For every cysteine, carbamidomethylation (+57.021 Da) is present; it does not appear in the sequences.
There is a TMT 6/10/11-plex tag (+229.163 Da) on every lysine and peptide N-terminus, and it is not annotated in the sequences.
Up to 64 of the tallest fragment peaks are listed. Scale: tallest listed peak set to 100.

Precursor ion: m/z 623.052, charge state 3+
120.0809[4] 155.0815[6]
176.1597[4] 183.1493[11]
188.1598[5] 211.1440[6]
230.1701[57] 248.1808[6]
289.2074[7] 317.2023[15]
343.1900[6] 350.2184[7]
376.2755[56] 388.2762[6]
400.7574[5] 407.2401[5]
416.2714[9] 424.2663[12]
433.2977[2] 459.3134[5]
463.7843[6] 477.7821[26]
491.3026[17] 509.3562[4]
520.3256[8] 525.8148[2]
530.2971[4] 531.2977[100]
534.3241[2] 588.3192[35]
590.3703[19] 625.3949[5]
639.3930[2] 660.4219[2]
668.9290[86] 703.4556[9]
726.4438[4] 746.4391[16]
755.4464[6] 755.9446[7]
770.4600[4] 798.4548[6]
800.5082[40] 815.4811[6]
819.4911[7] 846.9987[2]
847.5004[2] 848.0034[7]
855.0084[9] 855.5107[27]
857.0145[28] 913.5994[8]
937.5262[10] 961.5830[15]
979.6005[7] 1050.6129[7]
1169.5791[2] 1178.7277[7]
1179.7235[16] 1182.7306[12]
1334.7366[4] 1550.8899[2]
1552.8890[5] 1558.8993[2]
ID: SVDGPIRLPIVDK
Reliability: 99%
Modifications: only the fixed ones | Elemental formula: C79[13C]8H149N19[15N]2O23 | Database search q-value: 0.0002 | Protein: Eukaryotic peptide chain release factor GTP-binding subunit ERF3A (GSPT1, P15170) | Position in protein: 297-309 | Measured neutral mass: 1866.134 Da | Order not shown by the fragments: P5-I6
Ion assignments:
int GP	155.0815
int PI-CO	183.1493
int PI	211.1440
tag ion	230.1701
a1	289.2074
b1	317.2023
y1	376.2755
a2	388.2762
y5 2+	400.7574
b2	416.2714
int GPIR	424.2663
b7 2+	477.7821
y2	491.3026
b8-NH3 2+	525.8148
b3	531.2977
b8 2+	534.3241
b4	588.3192
y3	590.3703
b10 2+	639.3930
y10-NH3 2+	660.4219
y10 2+	668.9290
y4	703.4556
y11 2+	726.4438
b12 2+	746.4391
a6	770.4600
b6	798.4548
y5	800.5082
y6	913.5994
b7-NH3	937.5262
b8-NH3	1050.6129

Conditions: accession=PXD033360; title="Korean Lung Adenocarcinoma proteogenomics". The sample was prepared from Homo sapiens. The proteins underwent trypsin digestion. MS/MS on Q Exactive, fragmentation by HCD.